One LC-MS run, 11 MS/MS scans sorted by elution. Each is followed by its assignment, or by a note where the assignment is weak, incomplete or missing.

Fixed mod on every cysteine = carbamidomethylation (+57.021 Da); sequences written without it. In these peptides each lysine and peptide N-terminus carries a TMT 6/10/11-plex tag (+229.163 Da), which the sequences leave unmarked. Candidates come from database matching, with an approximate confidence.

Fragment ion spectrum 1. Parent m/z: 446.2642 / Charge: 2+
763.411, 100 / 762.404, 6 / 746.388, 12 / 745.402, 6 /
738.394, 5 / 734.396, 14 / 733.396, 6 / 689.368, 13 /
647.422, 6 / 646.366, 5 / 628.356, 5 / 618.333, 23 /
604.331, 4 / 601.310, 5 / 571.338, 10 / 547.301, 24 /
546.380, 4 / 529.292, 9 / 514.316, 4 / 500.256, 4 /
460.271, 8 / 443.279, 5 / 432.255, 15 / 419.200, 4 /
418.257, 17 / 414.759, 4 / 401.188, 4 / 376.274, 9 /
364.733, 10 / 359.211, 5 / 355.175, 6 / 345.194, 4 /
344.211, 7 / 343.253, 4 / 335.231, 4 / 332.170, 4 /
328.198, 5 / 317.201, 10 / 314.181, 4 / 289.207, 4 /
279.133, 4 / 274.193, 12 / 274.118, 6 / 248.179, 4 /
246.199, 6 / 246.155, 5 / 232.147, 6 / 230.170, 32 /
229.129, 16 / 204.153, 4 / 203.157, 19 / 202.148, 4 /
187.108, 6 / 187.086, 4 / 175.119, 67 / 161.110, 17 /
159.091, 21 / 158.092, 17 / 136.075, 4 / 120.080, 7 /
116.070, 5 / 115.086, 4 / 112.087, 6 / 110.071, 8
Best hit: not identified

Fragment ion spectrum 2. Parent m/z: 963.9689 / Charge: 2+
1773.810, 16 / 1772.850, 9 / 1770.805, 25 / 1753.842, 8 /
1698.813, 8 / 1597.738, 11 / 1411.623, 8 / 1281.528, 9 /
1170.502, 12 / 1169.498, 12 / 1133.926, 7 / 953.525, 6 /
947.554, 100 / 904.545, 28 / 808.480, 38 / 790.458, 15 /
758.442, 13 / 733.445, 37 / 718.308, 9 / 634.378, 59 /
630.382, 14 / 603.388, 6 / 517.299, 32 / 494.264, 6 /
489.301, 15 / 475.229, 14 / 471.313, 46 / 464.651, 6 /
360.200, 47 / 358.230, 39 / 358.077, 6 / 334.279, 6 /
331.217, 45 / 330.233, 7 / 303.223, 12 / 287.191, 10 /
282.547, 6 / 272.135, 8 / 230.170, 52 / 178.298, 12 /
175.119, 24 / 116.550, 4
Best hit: TWLQGHQENEDANR - highly likely
From protein: Nesprin-2 (Syne2, Q6ZWQ0)
Annotated peaks: y1 = 175.119, intact tag = 230.170, y2-NH3 = 272.135, a1 = 303.223, b1 = 331.217, y3 = 360.200, y4 = 475.229, a2 = 489.301, b2 = 517.299, b3 = 630.382, y6 = 718.308, b4 = 758.442, y10 = 1169.498, y10 M+1 = 1170.502

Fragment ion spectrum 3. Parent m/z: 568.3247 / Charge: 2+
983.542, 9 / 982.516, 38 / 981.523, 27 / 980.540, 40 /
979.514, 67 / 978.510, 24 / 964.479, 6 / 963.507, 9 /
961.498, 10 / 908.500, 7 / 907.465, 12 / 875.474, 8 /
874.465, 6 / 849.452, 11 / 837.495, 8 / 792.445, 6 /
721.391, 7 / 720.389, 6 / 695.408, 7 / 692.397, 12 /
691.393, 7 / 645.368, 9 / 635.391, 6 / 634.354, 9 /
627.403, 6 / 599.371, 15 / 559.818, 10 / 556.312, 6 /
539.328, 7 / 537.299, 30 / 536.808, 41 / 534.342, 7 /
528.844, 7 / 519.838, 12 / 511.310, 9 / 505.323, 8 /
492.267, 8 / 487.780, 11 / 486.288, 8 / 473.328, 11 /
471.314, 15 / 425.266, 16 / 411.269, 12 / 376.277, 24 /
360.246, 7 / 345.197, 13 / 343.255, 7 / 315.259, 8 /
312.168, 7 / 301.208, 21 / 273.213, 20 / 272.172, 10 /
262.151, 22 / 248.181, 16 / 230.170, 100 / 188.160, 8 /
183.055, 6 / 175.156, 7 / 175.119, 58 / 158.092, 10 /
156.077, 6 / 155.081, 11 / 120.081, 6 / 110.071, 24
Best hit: unassigned

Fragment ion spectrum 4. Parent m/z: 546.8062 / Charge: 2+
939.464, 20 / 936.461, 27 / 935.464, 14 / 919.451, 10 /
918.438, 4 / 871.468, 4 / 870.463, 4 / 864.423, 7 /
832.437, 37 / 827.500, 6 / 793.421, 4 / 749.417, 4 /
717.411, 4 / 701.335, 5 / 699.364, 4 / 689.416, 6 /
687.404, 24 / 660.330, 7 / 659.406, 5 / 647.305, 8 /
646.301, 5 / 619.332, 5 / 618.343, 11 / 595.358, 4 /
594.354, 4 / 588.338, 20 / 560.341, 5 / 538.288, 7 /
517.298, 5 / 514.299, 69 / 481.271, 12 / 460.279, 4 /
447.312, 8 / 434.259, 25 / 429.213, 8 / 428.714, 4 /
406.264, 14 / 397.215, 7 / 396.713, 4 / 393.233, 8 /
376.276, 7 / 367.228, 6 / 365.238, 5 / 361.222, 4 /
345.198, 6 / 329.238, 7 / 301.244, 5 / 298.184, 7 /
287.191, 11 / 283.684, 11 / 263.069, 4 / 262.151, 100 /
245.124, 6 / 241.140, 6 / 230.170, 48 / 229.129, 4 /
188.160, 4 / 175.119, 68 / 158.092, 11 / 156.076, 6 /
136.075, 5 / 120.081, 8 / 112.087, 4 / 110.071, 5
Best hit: unidentified

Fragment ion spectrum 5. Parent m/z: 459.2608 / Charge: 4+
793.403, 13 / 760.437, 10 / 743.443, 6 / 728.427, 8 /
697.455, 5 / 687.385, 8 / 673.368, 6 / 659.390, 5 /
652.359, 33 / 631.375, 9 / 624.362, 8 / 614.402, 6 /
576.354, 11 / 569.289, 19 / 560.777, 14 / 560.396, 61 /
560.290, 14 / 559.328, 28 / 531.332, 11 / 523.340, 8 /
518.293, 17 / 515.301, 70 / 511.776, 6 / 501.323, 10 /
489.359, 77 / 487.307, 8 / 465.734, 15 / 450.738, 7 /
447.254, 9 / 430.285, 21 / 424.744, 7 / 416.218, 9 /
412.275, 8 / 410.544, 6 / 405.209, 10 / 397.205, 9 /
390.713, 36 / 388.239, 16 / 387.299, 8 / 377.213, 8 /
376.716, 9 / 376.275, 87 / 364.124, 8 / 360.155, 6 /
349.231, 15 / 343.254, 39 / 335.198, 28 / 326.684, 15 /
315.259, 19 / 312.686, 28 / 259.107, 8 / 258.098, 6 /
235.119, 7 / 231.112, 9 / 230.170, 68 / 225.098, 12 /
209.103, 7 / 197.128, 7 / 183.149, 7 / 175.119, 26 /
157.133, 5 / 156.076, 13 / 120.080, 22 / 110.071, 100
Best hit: no reliable match

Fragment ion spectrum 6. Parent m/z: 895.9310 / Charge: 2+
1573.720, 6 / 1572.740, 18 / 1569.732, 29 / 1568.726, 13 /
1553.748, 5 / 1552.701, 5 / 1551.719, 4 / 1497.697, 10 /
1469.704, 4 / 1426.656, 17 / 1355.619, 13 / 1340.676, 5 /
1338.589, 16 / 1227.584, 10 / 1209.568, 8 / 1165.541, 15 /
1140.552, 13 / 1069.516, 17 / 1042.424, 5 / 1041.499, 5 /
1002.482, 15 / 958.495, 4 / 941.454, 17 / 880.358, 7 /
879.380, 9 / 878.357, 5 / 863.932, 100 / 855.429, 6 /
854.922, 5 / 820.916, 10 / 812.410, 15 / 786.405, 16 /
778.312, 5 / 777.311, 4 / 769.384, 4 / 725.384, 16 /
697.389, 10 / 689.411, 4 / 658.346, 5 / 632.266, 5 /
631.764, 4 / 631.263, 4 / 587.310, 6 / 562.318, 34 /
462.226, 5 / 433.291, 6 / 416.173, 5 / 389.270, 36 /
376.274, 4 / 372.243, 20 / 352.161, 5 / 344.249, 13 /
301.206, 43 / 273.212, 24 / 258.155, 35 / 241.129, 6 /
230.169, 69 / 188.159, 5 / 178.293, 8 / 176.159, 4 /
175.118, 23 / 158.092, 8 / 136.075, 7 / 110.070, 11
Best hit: unassigned

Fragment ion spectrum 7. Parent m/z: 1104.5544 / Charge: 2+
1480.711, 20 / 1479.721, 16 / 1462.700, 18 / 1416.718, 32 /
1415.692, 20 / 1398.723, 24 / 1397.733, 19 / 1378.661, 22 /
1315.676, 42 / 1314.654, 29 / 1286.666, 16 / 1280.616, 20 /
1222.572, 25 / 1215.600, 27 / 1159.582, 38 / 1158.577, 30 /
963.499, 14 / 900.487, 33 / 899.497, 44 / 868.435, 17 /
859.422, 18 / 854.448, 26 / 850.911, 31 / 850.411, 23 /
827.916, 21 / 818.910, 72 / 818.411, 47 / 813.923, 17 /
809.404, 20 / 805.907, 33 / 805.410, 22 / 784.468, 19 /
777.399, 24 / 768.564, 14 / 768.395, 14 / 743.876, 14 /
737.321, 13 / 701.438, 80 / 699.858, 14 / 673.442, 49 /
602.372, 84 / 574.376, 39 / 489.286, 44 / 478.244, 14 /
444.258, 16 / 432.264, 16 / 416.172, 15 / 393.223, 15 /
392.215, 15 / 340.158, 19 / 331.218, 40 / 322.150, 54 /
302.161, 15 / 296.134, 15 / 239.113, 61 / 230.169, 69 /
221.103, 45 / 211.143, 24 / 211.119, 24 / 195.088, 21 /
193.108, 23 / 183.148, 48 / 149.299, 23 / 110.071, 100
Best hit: not identified

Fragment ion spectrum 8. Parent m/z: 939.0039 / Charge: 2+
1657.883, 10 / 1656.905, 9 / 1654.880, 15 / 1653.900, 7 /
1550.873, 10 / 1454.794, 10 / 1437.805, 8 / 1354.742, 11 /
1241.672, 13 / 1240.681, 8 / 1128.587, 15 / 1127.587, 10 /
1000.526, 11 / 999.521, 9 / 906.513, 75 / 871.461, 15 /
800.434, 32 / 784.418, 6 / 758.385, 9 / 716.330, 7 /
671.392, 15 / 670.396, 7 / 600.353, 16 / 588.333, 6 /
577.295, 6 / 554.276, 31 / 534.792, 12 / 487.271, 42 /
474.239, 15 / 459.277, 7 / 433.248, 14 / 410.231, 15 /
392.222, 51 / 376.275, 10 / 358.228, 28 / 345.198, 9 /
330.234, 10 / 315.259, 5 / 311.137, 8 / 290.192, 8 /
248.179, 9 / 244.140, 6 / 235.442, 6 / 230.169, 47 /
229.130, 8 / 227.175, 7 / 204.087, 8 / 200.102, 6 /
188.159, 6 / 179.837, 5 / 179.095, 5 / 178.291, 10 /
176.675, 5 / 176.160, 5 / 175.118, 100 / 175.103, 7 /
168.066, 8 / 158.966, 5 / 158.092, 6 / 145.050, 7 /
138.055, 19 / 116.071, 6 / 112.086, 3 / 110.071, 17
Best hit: not identified

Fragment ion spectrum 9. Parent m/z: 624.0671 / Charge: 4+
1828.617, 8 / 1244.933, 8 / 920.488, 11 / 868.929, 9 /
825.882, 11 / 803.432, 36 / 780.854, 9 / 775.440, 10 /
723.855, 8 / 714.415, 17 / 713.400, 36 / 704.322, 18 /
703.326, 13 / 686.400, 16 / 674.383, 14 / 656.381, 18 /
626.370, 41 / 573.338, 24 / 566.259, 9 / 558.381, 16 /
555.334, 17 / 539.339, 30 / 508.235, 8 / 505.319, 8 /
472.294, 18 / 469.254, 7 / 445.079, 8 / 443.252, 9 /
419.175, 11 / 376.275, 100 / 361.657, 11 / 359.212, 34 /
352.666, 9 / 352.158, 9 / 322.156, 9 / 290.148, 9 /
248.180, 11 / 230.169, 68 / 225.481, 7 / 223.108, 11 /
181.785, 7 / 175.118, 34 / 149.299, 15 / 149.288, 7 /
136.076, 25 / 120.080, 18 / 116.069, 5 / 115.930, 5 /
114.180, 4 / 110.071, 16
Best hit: no reliable match

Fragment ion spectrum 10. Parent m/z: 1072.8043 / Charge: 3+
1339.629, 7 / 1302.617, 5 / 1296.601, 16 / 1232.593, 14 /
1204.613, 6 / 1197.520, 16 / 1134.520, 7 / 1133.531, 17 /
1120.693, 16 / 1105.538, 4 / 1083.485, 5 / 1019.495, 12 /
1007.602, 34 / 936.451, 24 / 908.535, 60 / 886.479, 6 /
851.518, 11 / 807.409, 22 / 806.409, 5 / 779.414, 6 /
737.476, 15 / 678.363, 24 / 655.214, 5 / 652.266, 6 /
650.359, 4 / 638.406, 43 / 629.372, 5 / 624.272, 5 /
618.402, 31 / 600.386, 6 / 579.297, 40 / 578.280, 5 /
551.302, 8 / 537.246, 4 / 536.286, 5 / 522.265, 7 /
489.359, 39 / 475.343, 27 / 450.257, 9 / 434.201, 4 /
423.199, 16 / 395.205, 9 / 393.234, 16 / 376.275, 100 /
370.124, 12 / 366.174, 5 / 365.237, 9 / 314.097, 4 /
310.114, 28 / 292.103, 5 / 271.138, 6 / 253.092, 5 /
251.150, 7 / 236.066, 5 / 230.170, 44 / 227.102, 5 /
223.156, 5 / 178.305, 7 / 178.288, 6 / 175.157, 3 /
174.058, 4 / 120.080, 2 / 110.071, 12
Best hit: unidentified

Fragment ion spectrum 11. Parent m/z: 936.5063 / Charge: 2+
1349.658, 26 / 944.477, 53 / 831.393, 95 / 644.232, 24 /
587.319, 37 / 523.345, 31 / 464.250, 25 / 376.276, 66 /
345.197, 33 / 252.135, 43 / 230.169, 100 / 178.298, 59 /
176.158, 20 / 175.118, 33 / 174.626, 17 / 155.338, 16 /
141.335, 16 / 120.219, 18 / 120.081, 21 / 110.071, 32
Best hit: DLEEDLYELFK - highly likely
Annotated peaks: immonium F = 120.081, intact tag = 230.169, b1 = 345.197, y1 = 376.276, y2 = 523.345, b3 = 587.319, b5 = 831.393, b6 = 944.477, b9 = 1349.658

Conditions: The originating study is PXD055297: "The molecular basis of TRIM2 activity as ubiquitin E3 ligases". The study covers Homo sapiens and Mus musculus. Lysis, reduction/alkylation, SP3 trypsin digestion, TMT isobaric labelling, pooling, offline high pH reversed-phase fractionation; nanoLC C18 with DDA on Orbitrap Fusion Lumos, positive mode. Conditions of this sample: method: TMT isobaric labelling, high pH reversed-phase fractionation, nanoLC-MS/MS DDA; fraction: fraction 10. Cleavage enzyme: trypsin. Peptides were fragmented with HCD.